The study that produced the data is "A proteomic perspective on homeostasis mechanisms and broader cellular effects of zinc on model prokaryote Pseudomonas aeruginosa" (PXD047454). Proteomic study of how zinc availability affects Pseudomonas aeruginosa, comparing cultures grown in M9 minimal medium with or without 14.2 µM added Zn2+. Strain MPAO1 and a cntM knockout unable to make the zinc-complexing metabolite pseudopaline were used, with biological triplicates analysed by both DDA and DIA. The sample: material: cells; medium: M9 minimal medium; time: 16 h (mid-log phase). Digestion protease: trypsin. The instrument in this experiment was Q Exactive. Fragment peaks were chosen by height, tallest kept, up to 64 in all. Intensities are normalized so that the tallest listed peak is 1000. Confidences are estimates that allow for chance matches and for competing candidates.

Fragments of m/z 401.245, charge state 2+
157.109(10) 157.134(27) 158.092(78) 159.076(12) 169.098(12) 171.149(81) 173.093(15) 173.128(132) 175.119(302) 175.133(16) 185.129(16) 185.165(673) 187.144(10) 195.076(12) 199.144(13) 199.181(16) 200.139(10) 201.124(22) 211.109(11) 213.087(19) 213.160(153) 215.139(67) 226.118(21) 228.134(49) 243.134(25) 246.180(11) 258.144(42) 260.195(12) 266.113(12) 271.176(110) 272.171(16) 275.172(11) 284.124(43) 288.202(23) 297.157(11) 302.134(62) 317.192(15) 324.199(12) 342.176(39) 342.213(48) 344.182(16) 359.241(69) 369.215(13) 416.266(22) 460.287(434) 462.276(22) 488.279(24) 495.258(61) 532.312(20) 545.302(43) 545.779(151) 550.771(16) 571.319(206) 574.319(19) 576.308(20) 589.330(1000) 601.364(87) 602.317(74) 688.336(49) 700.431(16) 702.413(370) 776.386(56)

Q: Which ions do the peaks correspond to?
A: 175.119 -> y1, 288.202 -> y2, 359.241 -> y3, 460.287 -> y4, 589.330 -> y5, 702.413 -> y6, 213.160 -> b2, 157.109 -> y1-18, 158.092 -> y1-17, 271.176 -> y2-17, 342.213 -> y3-17, 571.319 -> y5-18, 185.165 -> a2, 157.134 -> internal-AL-28, 173.093 -> internal-TA, 185.129 -> internal-AL, 215.139 -> internal-LE-28, 243.134 -> internal-LE, 284.124 -> internal-ETA-18, 302.134 -> internal-ETA, 344.182 -> internal-LET

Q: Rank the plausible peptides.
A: VLETALR (confident)

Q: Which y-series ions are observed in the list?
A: y1, y2, y3, y4, y5 and y6.